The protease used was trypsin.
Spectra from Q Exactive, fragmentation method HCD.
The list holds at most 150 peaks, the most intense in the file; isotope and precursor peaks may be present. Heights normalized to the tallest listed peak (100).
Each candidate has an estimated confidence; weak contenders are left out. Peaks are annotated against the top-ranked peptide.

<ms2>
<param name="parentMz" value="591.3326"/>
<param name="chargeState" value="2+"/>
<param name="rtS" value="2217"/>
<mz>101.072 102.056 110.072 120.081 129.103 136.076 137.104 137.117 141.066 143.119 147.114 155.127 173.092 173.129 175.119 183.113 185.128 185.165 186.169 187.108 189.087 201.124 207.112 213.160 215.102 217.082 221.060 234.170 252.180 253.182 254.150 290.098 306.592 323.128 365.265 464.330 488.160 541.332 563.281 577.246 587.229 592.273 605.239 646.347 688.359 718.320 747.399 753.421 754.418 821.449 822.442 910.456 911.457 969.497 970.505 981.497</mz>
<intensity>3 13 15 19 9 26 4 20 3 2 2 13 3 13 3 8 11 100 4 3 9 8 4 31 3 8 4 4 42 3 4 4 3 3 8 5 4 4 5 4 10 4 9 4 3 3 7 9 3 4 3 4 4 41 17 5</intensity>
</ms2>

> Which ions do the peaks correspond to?
185.165,a2
252.180,y2
969.497,y9
213.160,b2
137.117,y1-H2O
970.505,y9 13C
102.056,imm. E
155.127,y1
753.421,y7
189.087,int SE-CO
217.082,int SE
365.265,y3
464.330,y4
234.170,y2-H2O
186.169,a2 13C
290.098,int SSD
718.320,b7
754.418,y7 13C
187.108,int VS
253.182,y2 13C
215.102,int DV

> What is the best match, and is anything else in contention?
LVSESSDVLPK(+8.01) (99%)

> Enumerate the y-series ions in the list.
y1, y2, y3, y4, y7 and y9.

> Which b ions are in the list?
b2 and b7.